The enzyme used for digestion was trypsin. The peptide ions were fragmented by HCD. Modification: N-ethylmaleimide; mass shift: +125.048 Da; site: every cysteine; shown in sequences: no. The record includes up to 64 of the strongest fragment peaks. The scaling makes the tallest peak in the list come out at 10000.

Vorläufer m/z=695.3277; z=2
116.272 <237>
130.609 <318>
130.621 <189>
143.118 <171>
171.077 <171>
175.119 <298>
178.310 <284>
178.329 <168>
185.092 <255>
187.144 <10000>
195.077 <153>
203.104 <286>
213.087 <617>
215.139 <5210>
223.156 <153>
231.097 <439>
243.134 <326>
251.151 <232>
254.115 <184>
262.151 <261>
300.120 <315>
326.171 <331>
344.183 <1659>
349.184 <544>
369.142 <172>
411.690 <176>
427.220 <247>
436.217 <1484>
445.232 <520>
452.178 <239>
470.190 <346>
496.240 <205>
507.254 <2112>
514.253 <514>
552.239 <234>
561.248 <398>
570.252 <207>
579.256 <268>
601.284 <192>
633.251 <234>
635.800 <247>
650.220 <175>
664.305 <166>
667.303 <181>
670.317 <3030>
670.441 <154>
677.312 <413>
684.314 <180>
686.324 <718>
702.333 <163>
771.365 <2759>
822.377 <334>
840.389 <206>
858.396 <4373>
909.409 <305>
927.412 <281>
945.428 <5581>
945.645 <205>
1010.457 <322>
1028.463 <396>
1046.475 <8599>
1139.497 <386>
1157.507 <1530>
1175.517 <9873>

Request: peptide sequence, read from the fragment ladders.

The precursor m/z of 695.3277 at charge 2+ translates to a neutral mass of 1388.641 Da.

The y-ion series, read from the C-terminus, with a start of 19.018 (water plus a proton):
y1 175.119: +156.101 = R
y2 262.151: +87.032 = S
y3 349.184: +87.033 = S
y4 436.217: +87.033 = S
y5 507.254: +71.037 = A
y6 670.317: +163.063 = Y
y7 771.365: +101.048 = T
y8 858.396: +87.031 = S
y9 945.428: +87.032 = S
y10 1046.475: +101.047 = T
y11 1175.517: +129.042 = E
Taking the last y ion from MH+ leaves 214.13 = a gap, perhaps L/I + T

b fragments, read from the N-terminus, starting with one proton (1.007):
b2 215.139: +214.132 = a gap, perhaps L/I + T
b3 344.183: +129.044 = E
b4 445.232: +101.049 = T

So far the sequence reads [gap 214.132]ETSSTYASSSR, with masses in place of the unread parts.

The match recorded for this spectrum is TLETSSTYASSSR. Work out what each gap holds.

214.132 = TL (calculated 214.132)
The peptide's calculated mass is 1388.642 Da.

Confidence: 99%
Marked peaks: 175.119 (y1), 262.151 (y2), 349.184 (y3), 436.217 (y4), 507.254 (y5), 670.317 (y6), 771.365 (y7), 858.396 (y8), 945.428 (y9), 1046.475 (y10), 1175.517 (y11), 215.139 (b2), 344.183 (b3), 445.232 (b4), 840.389 (y8-H2O), 927.412 (y9-H2O), 1028.463 (y10-H2O), 1157.507 (y11-H2O), 579.256 (y11-H2O++), 635.800 (y12-H2O++), 326.171 (b3-H2O), 427.220 (b4-H2O), 514.253 (b5-H2O), 601.284 (b6-H2O), 702.333 (b7-H2O), 187.144 (a2), 686.324 (p-H2O++), 203.104 (internal ET-CO), 213.087 (internal ET-H2O), 231.097 (internal ET), 243.134 (internal LE)